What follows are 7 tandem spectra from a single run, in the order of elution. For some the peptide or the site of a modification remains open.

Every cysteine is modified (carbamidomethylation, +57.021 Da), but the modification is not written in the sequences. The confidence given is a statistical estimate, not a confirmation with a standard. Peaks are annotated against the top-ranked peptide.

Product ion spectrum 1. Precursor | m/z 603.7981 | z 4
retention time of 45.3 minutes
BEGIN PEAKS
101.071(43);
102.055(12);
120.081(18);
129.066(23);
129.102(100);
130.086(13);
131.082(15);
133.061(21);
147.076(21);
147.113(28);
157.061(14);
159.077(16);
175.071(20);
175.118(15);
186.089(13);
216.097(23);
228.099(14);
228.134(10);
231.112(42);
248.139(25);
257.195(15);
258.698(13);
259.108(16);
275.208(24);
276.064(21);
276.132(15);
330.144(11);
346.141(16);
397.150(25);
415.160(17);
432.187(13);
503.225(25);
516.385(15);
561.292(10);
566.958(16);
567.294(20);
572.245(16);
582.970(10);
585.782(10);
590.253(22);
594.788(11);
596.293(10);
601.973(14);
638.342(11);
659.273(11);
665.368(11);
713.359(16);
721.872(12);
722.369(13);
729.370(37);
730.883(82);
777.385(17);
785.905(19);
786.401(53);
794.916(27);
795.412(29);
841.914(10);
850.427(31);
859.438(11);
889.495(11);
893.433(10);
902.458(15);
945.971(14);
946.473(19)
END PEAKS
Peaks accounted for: a1 101.071 | imm. E 102.055 | imm. F 120.081 | y1-H2O 129.102 | y1-NH3 130.086 | internal-SA-CO 131.082 | internal-SS-CO 147.076 | y1 147.113 | internal-SS-H2O 157.061 | internal-SA 159.077 | internal-SS 175.071 | internal-QG 186.089 | internal-SQ 216.097 | a2 248.139 | y2-H2O 257.195 | y4++ 258.698 | b2-NH3 259.108 | y2 275.208 | b2 276.132 | b3-NH3 346.141 | b4-H2O 432.187 | b5-H2O 503.225 | y4 516.385 | b6-H2O 590.253 | y15+++ 601.973 | y10++ 638.342 | y12-H2O++ 721.872 | y12-NH3++ 722.369 | y12++ 730.883 | y13-H2O++ 785.905 | y13-NH3++ 786.401 | y13++ 794.916 | y13++ isotope 795.412 | y14-NH3++ 850.427 | y7 889.495 | y15++ 902.458 | y16++ 945.971 | y16++ isotope 946.473
Likeliest peptide: QFSSASSQQGQEEKEEDLKKK isolated at M+1 [very likely, 90%]
Modified residues: none

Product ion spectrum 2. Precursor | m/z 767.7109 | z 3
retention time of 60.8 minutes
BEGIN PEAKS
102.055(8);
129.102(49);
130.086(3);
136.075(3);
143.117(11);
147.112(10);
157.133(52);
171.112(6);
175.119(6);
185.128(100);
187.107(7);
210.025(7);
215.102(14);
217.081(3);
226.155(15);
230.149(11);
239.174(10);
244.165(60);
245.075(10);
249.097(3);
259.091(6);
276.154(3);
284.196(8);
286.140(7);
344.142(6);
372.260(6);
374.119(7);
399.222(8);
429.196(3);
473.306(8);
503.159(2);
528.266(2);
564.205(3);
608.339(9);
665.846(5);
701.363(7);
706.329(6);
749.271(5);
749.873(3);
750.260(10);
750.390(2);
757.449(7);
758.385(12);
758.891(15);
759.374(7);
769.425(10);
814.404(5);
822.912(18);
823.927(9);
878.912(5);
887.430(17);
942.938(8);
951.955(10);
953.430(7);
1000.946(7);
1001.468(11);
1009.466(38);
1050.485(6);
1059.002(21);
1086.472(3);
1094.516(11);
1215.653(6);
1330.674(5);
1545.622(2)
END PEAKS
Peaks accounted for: imm. E 102.055 | y1-H2O 129.102 | y1-NH3 130.086 | internal-AV-CO 143.117 | y1 147.112 | a2 157.133 | internal-AV 171.112 | b2 185.128 | internal-VD-CO 187.107 | internal-VD 215.102 | internal-DE-CO 217.081 | y2-H2O 226.155 | internal-TK 230.149 | y2 244.165 | internal-DE 245.075 | internal-EE 259.091 | b3 284.196 | internal-AVD 286.140 | internal-VDE 344.142 | y3 372.260 | internal-DEE 374.119 | b4 399.222 | y4 473.306 | internal-DEEE 503.159 | b5 528.266 | y11++ 608.339 | y12++ 665.846 | y13++ 701.363 | y14-NH3++ 749.873 | y7 757.449 | y14++ 758.385 | y14++ isotope 758.891 | y15-NH3++ 814.404 | y15++ 822.912 | y16-NH3++ 878.912 | y16++ 887.430 | y17-H2O++ 942.938 | y17++ 951.955 | b9-H2O 953.430 | y18-NH3++ 1000.946 | y18++ 1009.466 | y19-NH3++ 1050.485 | y19++ 1059.002 | b10 1086.472 | y20++ 1094.516 | y11 1215.653 | y12 1330.674
Likeliest peptide: LAVDEEENADN[Deamidated]NTKANVTKPK [toss-up, 55%]; or LAVDEEENADNN[Deamidated]TKANVTKPK [toss-up, 45%]
These differ only in where the modification sits.

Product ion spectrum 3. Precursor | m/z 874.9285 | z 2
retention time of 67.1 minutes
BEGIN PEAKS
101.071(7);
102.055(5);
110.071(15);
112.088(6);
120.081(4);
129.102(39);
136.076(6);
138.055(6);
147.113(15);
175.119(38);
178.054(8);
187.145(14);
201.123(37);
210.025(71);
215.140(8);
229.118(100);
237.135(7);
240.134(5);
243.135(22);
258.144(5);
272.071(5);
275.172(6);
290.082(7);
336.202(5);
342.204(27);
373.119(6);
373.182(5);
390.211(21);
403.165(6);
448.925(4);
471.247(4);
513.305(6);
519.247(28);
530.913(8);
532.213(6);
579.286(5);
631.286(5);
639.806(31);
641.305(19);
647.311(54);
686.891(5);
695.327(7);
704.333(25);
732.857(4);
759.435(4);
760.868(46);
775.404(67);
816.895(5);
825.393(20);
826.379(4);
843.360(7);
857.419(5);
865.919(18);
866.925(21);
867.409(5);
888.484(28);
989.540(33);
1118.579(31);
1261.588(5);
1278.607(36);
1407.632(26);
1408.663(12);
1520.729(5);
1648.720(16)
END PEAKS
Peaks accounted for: imm. Q 101.071 | imm. E 102.055 | imm. R-NH3 112.088 | y1 175.119 | internal-TI-CO 187.145 | a2 201.123 | internal-TI 215.140 | b2 229.118 | internal-EL 243.135 | internal-EC-H2O 272.071 | internal-EC 290.082 | b3 342.204 | y3-NH3 373.182 | y3 390.211 | internal-LEC 403.165 | b4 471.247 | y4 519.247 | b5 631.286 | y10++ 639.806 | y5 647.311 | y11-H2O++ 695.327 | y11++ 704.333 | y12++ 760.868 | y6 775.404 | y13-NH3++ 816.895 | y13++ 825.393 | b7-H2O 843.360 | precursor-H2O++ 865.919 | y7 888.484 | y8 989.540 | y9 1118.579 | y10-NH3 1261.588 | y10 1278.607 | y11 1407.632 | y12 1520.729
Likeliest peptide: VELECETIKQENTR [near certain, 99%]
Modified residues: only the fixed ones

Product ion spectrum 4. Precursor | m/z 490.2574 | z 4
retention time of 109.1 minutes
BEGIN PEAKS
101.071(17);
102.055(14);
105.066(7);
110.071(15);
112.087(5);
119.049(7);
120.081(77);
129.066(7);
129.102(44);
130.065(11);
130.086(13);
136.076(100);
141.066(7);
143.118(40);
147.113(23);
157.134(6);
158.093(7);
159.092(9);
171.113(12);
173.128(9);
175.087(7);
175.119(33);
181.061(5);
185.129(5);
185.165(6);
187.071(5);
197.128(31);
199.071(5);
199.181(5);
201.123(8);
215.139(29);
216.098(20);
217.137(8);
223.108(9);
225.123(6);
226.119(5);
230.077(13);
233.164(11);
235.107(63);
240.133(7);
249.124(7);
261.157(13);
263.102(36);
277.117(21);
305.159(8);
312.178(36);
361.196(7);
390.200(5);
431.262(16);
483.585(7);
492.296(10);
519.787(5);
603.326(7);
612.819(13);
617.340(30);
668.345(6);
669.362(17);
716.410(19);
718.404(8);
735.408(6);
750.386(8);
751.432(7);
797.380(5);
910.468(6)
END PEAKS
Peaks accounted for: imm. Q 101.071 | a1 102.055 | imm. H 110.071 | imm. R-NH3 112.087 | imm. Y 136.076 | y1-NH3 158.093 | y1 175.119 | a2 215.139 | b2-H2O 225.123 | y2 312.178 | y8++ 519.787 | y10++ 612.819 | y5 668.345 | y11++ 669.362 | y6 797.380 | y7 910.468
Likeliest peptide: ELYSQLGEKLEQLDHR [near certain, 99%]
Modified residues: none

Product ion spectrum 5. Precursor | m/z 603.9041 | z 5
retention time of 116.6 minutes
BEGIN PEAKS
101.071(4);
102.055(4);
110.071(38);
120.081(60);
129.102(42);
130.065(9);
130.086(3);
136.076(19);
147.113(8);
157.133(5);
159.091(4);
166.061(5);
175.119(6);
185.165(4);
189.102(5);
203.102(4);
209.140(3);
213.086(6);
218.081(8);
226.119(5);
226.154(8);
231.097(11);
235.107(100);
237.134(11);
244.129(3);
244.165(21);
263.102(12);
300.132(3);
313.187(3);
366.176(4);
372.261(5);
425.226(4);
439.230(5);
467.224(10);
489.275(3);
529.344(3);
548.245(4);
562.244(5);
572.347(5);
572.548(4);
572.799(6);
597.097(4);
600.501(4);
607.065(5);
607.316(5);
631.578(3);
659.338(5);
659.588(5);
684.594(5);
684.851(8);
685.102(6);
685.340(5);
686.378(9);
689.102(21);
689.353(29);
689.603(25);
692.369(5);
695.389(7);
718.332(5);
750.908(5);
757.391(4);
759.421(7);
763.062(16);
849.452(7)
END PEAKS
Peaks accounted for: imm. Q 101.071 | imm. E 102.055 | imm. H 110.071 | imm. F 120.081 | y1-H2O 129.102 | y1-NH3 130.086 | imm. Y 136.076 | y1 147.113 | internal-TE-CO 203.102 | internal-VH-CO 209.140 | internal-PD 213.086 | y2-H2O 226.154 | internal-TE 231.097 | a2 235.107 | internal-VH 237.134 | internal-DK 244.129 | y2 244.165 | b2 263.102 | internal-IQA 313.187 | internal-EVH 366.176 | y3 372.261 | y7++ 425.226 | internal-TEVH 467.224 | y8++ 489.275 | y5 572.347 | precursor-NH3^5 600.501 | y6 686.378 | y18+++ 692.369 | y12++ 695.389 | y13-NH3++ 750.908 | y13++ 759.421 | y20+++ 763.062 | y7 849.452
Likeliest peptide: N[Deamidated]FTEVHPDYGSHIQALLDKYNAEKPK [very likely, 90%]
Modified residues: deamidation on N1

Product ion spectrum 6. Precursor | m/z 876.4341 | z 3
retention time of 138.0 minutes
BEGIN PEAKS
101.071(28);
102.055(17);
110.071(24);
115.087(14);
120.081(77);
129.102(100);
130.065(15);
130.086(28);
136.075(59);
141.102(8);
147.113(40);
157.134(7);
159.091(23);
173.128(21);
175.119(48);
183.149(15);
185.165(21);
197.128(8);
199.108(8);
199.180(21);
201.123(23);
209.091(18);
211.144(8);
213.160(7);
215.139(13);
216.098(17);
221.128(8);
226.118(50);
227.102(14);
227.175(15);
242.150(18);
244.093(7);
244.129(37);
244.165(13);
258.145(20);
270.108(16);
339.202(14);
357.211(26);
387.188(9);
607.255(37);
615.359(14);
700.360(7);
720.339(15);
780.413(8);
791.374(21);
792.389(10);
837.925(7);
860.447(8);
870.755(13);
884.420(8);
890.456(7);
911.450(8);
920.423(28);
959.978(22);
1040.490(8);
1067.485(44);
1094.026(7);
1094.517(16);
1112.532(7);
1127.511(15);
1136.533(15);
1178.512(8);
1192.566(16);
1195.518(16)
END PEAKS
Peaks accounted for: imm. Q 101.071 | imm. E 102.055 | imm. F 120.081 | y1-H2O 129.102 | y1-NH3 130.086 | y1 147.113 | b2-H2O 226.118 | b2-NH3 227.102 | b2 244.129 | y2-H2O 258.145 | b3-H2O 339.202 | b3 357.211 | y3-H2O 387.188 | y5 607.255 | y6 720.339 | b13++ 780.413 | y7 791.374 | b7 860.447 | y8 920.423 | y9 1067.485 | y10-NH3 1178.512
Likeliest peptide: DKIQDFLKDSQLQFEAISDEEK isolated at M+1 [likely, 65%]; or DKIQDFLKDSQ[Deamidated]LQFEAISDEEK [long shot, 15%]; or DKIQDFLKDSQLQ[Deamidated]FEAISDEEK [long shot, 10%]

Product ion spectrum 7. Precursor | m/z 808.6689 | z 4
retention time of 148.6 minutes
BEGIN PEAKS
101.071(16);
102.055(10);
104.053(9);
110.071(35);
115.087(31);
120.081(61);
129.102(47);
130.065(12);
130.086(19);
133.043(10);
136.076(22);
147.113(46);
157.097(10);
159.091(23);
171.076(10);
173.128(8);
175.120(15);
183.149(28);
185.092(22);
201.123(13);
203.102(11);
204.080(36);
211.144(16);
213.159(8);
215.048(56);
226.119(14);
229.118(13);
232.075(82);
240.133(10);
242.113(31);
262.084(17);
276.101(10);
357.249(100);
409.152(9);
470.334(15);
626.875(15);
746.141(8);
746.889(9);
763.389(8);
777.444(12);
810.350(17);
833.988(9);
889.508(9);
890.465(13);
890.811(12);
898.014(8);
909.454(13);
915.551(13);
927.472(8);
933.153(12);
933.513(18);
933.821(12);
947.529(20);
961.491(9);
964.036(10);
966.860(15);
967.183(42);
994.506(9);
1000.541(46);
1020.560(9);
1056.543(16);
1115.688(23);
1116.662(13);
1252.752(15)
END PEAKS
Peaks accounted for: imm. Q 101.071 | imm. E 102.055 | imm. M 104.053 | imm. H 110.071 | imm. F 120.081 | y1-H2O 129.102 | y1-NH3 130.086 | imm. C(cam) 133.043 | y1 147.113 | internal-SL-CO 173.128 | internal-LP-CO 183.149 | internal-TT-H2O 185.092 | internal-SL 201.123 | internal-TT 203.102 | a2 204.080 | internal-LP 211.144 | b2 232.075 | internal-CT 262.084 | y3 357.249 | y4 470.334 | y11++ 626.875 | y14++ 777.444 | y15++ 833.988 | y16-NH3++ 889.508 | y16++ 898.014 | y8 915.551 | y24+++ 933.153 | y25+++ 966.860 | y26+++ 1000.541 | y10 1115.688 | y11 1252.752
Likeliest peptide: ACTTEEDQEKLMQITSLHSLNAFLLPIK isolated at M+1 [very likely, 90%]
Modified residues: only the fixed ones

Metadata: Sample origin: Homo sapiens. Sample conditions: strain: primary erythroid progenitor (CFU-E) cells; material: whole cell lysate; clinical group: healthy donor; treatment: unstimulated, growth factor deprived; method: label-free LC-MS/MS, Q Exactive. Cleaved with trypsin. MS/MS fragmentation: HCD.